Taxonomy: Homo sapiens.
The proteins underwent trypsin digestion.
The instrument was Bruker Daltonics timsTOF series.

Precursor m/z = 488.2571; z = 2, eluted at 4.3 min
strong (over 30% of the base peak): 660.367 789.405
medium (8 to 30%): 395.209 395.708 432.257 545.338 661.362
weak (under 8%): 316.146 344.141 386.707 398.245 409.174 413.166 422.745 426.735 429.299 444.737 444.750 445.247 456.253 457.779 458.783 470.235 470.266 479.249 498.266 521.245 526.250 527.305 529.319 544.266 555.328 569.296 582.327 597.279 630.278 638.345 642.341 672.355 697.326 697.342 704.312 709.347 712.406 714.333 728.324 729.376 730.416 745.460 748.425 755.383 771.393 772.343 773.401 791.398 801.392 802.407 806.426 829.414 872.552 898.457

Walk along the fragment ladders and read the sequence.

The precursor at m/z 488.2571, charge 2+, has a neutral mass of 974.500 Da.

y ions, from the C-terminus, starting at water plus a proton (19.018):
y 432.257: +413.239 = a gap, not read here
y 545.338: +113.081 = L/I
y 660.367: +115.029 = D
y 789.405: +129.038 = E
Taking the last y ion from MH+ leaves 186.10 = a gap that could be S + V

The b ions, taken from the N-terminus, build up from a proton (1.007):
b 316.146: +315.139 = a gap that could be E + W
b 544.266: +228.120 = a gap that could be D + L/I, or E + V
b 672.355: +128.089 = K
b 801.392: +129.037 = E
What is left from the last b ion to MH+ less water: 156.10 = R

From these steps alone: [186.10]EDLKER. Any L could be I.

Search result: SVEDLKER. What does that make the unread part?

SV accounts for the 186.10 gap (calc. 186.100).
Total: 974.503 Da calculated, 974.500 Da from the precursor.

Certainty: confident
Peak labels: 432.257: y3 | 545.338: y4 | 660.367: y5 | 789.405: y6 | 395.209: y6++ | 444.737: y7++ | 316.146: b3 | 544.266: b5 | 672.355: b6 | 801.392: b7 | 771.393: y6-H2O | 413.166: b4-H2O | 526.250: b5-H2O | 773.401: a7 | 479.249: prec-H2O++ | 344.141: int VED | 395.708: y6++ 13C